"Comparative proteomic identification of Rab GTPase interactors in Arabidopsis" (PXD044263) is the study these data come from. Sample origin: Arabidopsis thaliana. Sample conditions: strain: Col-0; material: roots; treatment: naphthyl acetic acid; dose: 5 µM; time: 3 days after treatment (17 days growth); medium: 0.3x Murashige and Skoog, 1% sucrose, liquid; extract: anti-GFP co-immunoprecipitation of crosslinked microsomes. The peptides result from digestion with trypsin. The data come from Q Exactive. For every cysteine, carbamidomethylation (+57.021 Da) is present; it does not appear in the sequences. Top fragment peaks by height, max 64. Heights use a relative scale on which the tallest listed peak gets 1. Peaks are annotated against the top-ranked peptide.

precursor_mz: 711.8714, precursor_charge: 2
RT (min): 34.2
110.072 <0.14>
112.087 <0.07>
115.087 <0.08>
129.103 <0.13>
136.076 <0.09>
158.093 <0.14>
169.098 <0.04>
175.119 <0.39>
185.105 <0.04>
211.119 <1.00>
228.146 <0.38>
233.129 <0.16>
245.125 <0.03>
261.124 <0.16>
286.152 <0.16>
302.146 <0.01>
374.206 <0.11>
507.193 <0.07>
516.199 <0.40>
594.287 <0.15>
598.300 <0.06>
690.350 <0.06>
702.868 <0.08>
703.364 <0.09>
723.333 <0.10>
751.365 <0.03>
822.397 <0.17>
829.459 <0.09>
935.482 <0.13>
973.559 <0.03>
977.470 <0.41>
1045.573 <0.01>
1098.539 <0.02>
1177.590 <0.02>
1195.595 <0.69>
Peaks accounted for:
ion	m/z
b2-NH3	211.119
y11	1195.595
y1	175.119
b2	228.146
y8	822.397
internal-PY	261.124
internal-PY-CO	233.129
y6	594.287
y1-NH3	158.093
y9	935.482
internal-PYL	374.206
y7	723.333
b7	829.459
Imm-Y	136.076
parent-NH3^2+	703.364
parent-H2O^2+	702.868
Imm-R-NH3	112.087
y11^2+	598.300
y2-NH3	245.125
y10	1098.539
y11-H2O	1177.590
y3-NH3	302.146
Best match: ARPYLVESTSGSR 0.99
Modifications: none
Elemental formula: C60H99N19O21
Calculated monoisotopic mass: 1421.7263 Da
Intensity explained: 72%
Stretches of unproven order: A1-R2, S8-S12